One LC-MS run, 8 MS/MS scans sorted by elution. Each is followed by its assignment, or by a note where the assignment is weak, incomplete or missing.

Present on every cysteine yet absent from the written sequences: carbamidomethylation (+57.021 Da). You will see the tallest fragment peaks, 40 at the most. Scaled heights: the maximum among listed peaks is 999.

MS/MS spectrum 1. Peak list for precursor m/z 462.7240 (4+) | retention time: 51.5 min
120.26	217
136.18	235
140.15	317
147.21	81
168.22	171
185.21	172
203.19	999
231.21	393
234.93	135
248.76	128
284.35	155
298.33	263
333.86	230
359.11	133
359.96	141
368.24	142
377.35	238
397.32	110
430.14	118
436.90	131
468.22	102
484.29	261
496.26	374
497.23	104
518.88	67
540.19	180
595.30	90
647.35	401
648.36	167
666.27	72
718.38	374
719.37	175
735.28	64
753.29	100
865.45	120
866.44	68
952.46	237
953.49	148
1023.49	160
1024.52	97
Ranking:
- TEPNM(ox)HVASFAYSHIK - tentative
- TEPNMHVSSFAYSHIK - tentative
Explained peaks for the leading candidate:
120.26	217	?
136.18	235	immonium Y
140.15	317	?
147.21	81	y1
168.22	171	?
185.21	172	?
203.19	999	a2
231.21	393	b2
234.93	135	?
248.76	128	?
284.35	155	?
298.33	263	?
333.86	230	?
359.11	133	?
359.96	141	y6++
368.24	142	?
377.35	238	?
397.32	110	y3
430.14	118	?
436.90	131	?
468.22	102	?
484.29	261	y4
496.26	374	?
497.23	104	?
518.88	67	?
540.19	180	y14+++
595.30	90	?
647.35	401	y5
648.36	167	y5 13C
666.27	72	?
718.38	374	y6
719.37	175	y6 13C
735.28	64	?
753.29	100	?
865.45	120	y7
866.44	68	y7 13C
952.46	237	y8
953.49	148	y8 13C
1023.49	160	y9
1024.52	97	y9 13C

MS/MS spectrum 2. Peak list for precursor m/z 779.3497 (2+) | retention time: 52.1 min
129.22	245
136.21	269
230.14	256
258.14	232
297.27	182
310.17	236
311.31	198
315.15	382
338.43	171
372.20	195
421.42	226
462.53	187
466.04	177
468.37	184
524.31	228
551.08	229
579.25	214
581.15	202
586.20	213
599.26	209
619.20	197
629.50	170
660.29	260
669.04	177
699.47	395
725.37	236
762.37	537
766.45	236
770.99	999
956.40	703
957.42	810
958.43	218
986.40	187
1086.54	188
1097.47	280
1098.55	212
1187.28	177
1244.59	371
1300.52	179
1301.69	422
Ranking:
- CPGGTEPSLGYEYK - good
Share of listed intensity explained: 25%; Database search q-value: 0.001; Species: Danio rerio; Stretches of unproven order: T5-E12, Y13-K14
Explained peaks:
129.22	245	?
136.21	269	immonium Y
230.14	256	a2
258.14	232	b2
297.27	182	?
310.17	236	y2
311.31	198	?
315.15	382	b3
338.43	171	?
372.20	195	b4
421.42	226	?
462.53	187	?
466.04	177	?
468.37	184	?
524.31	228	?
551.08	229	?
579.25	214	?
581.15	202	?
586.20	213	?
599.26	209	?
619.20	197	?
629.50	170	?
660.29	260	?
669.04	177	?
699.47	395	y13++
725.37	236	?
762.37	537	?
766.45	236	?
770.99	999	?
956.40	703	y8 or b10
957.42	810	?
958.43	218	?
986.40	187	?
1086.54	188	?
1097.47	280	?
1098.55	212	?
1187.28	177	?
1244.59	371	?
1300.52	179	y12
1301.69	422	?

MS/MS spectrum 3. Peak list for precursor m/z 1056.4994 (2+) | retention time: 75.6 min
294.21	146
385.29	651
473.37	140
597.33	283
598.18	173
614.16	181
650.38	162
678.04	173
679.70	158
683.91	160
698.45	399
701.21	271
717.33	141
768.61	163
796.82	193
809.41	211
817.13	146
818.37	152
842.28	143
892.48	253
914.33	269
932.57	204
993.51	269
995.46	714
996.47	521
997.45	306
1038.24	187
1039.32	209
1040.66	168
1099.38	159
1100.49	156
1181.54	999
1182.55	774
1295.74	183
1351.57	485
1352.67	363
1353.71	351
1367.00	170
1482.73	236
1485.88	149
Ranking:
- VSAENEMGIGEPAETPDPIR - good
Share of listed intensity explained: 56%; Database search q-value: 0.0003; Species: Danio rerio; Stretches of unproven order: V1-E6, G10-E11, P12-E14, P16-D17, P18-R20
Explained peaks:
294.21	146	?
385.29	651	y3
473.37	140	?
597.33	283	y5
598.18	173	?
614.16	181	?
650.38	162	?
678.04	173	?
679.70	158	?
683.91	160	?
698.45	399	y6
701.21	271	?
717.33	141	?
768.61	163	?
796.82	193	?
809.41	211	y7-H2O
817.13	146	?
818.37	152	b8
842.28	143	?
892.48	253	?
914.33	269	b9-NH3
932.57	204	?
993.51	269	?
995.46	714	y9
996.47	521	y9 13C
997.45	306	?
1038.24	187	?
1039.32	209	?
1040.66	168	?
1099.38	159	b11-H2O
1100.49	156	?
1181.54	999	y11
1182.55	774	y11 13C
1295.74	183	?
1351.57	485	y13
1352.67	363	y13 13C
1353.71	351	?
1367.00	170	?
1482.73	236	y14
1485.88	149	?

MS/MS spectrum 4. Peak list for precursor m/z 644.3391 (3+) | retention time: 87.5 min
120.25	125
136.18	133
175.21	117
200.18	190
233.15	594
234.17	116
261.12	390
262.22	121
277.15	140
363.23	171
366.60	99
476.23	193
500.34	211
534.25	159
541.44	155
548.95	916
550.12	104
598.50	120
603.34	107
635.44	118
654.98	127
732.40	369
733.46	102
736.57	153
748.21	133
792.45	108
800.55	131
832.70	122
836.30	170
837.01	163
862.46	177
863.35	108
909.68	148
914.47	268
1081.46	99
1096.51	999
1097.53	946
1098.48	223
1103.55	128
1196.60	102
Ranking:
- IFAQYLVPHNLETTER - firm
Share of listed intensity explained: 59%; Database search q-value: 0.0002; Species: Danio rerio; Stretches of unproven order: Q4-Y5, E12-E15
Explained peaks:
120.25	125	immonium F
136.18	133	immonium Y
175.21	117	y1
200.18	190	?
233.15	594	a2
234.17	116	?
261.12	390	b2
262.22	121	?
277.15	140	?
363.23	171	?
366.60	99	?
476.23	193	?
500.34	211	y8++
534.25	159	y13+++
541.44	155	?
548.95	916	y9++
550.12	104	?
598.50	120	y10++
603.34	107	?
635.44	118	y5
654.98	127	y11++
732.40	369	?
733.46	102	?
736.57	153	y12++ or b6
748.21	133	y6
792.45	108	?
800.55	131	y13++
832.70	122	?
836.30	170	y14++
837.01	163	?
862.46	177	y7
863.35	108	y7 13C
909.68	148	y15++
914.47	268	b8-H2O
1081.46	99	?
1096.51	999	y9
1097.53	946	?
1098.48	223	?
1103.55	128	?
1196.60	102	?

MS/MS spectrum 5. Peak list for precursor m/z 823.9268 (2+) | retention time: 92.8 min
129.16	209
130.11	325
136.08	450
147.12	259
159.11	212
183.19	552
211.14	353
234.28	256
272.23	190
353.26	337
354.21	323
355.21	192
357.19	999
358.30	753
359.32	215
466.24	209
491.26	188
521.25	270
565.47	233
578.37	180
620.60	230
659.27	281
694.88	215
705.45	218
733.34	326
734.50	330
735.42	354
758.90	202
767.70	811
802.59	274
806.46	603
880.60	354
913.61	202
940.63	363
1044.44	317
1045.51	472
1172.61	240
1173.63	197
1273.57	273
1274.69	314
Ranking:
- LPYTQYFGGVSSLSK - firm
Share of listed intensity explained: 39%; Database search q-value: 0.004; Species: Danio rerio; Stretches of unproven order: Y6-F7, S11-L13
Explained peaks:
129.16	209	y1-H2O
130.11	325	?
136.08	450	immonium Y
147.12	259	y1
159.11	212	?
183.19	552	a2
211.14	353	b2
234.28	256	y2
272.23	190	?
353.26	337	?
354.21	323	?
355.21	192	?
357.19	999	?
358.30	753	?
359.32	215	?
466.24	209	?
491.26	188	?
521.25	270	y5
565.47	233	?
578.37	180	?
620.60	230	y6
659.27	281	y7-H2O
694.88	215	?
705.45	218	?
733.34	326	?
734.50	330	y8
735.42	354	?
758.90	202	?
767.70	811	y14++
802.59	274	?
806.46	603	?
880.60	354	?
913.61	202	b7
940.63	363	?
1044.44	317	y10
1045.51	472	?
1172.61	240	y11
1173.63	197	y11 13C
1273.57	273	y12
1274.69	314	?

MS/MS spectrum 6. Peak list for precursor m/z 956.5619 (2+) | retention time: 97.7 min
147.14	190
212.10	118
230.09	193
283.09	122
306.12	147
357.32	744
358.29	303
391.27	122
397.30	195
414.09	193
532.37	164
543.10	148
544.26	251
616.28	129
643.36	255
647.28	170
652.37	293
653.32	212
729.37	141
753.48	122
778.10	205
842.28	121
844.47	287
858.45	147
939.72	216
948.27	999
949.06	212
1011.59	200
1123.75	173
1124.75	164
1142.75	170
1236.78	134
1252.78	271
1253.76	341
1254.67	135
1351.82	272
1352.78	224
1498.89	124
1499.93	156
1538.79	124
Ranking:
- QTLAFVEIEKTPVVPIK - firm
Share of listed intensity explained: 41%; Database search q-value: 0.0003; Stretches of unproven order: Q1-T2, L3-A4, I8-K10, P12-V14, P15-I16
Explained peaks:
147.14	190	y1
212.10	118	b2-H2O
230.09	193	b2
283.09	122	?
306.12	147	?
357.32	744	y3
358.29	303	?
391.27	122	?
397.30	195	b4-NH3
414.09	193	?
532.37	164	?
543.10	148	?
544.26	251	b5-NH3
616.28	129	?
643.36	255	b6-NH3
647.28	170	?
652.37	293	y6
653.32	212	?
729.37	141	?
753.48	122	y7
778.10	205	?
842.28	121	y15++
844.47	287	?
858.45	147	?
939.72	216	?
948.27	999	?
949.06	212	?
1011.59	200	?
1123.75	173	y10
1124.75	164	?
1142.75	170	?
1236.78	134	?
1252.78	271	y11
1253.76	341	?
1254.67	135	?
1351.82	272	y12
1352.78	224	y12 13C
1498.89	124	y13
1499.93	156	?
1538.79	124	b14-NH3

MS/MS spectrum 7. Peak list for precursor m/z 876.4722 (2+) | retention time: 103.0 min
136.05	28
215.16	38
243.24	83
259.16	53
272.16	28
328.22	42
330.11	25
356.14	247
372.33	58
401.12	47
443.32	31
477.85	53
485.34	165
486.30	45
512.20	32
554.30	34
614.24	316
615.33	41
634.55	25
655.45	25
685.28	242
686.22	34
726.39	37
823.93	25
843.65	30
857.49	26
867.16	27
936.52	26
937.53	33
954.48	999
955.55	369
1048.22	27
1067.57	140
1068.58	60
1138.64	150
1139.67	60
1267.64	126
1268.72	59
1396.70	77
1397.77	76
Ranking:
- NIEASVALRVQCVHR - speculative
Explained peaks:
136.05	28	?
215.16	38	?
243.24	83	?
259.16	53	?
272.16	28	?
328.22	42	?
330.11	25	?
356.14	247	?
372.33	58	?
401.12	47	?
443.32	31	?
477.85	53	?
485.34	165	?
486.30	45	?
512.20	32	?
554.30	34	y4-NH3
614.24	316	b6
615.33	41	b6 13C
634.55	25	?
655.45	25	?
685.28	242	b7
686.22	34	b7 13C
726.39	37	?
823.93	25	?
843.65	30	?
857.49	26	?
867.16	27	?
936.52	26	b9-H2O
937.53	33	?
954.48	999	y7
955.55	369	y7 13C
1048.22	27	?
1067.57	140	y8
1068.58	60	y8 13C
1138.64	150	y9
1139.67	60	y9 13C
1267.64	126	?
1268.72	59	?
1396.70	77	?
1397.77	76	?

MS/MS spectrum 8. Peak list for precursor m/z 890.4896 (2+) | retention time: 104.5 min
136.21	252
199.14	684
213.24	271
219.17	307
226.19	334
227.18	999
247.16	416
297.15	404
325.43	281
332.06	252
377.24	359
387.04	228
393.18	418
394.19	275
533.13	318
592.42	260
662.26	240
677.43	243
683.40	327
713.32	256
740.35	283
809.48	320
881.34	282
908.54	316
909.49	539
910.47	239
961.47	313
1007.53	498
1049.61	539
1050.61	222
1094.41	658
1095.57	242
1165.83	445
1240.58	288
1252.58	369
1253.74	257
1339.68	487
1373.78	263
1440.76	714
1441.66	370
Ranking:
- LILTSSASVVFEGTDIK - firm
Share of listed intensity explained: 49%; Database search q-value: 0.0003; Species: Danio rerio; Stretches of unproven order: G13-K17
Explained peaks:
136.21	252	?
199.14	684	a2
213.24	271	?
219.17	307	?
226.19	334	?
227.18	999	b2
247.16	416	?
297.15	404	?
325.43	281	?
332.06	252	?
377.24	359	?
387.04	228	?
393.18	418	?
394.19	275	?
533.13	318	y5
592.42	260	?
662.26	240	y6
677.43	243	?
683.40	327	?
713.32	256	?
740.35	283	?
809.48	320	y7
881.34	282	p-H2O++
908.54	316	y8
909.49	539	?
910.47	239	?
961.47	313	?
1007.53	498	y9
1049.61	539	?
1050.61	222	?
1094.41	658	y10
1095.57	242	y10 13C
1165.83	445	y11
1240.58	288	?
1252.58	369	y12
1253.74	257	y12 13C
1339.68	487	y13
1373.78	263	?
1440.76	714	y14
1441.66	370	y14 13C

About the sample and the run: The origin of the sample is Danio rerio. Digested with trypsin. Fragmentation: HCD; instrument: LTQ Orbitrap. Fragment tolerance: 0.5 m/z.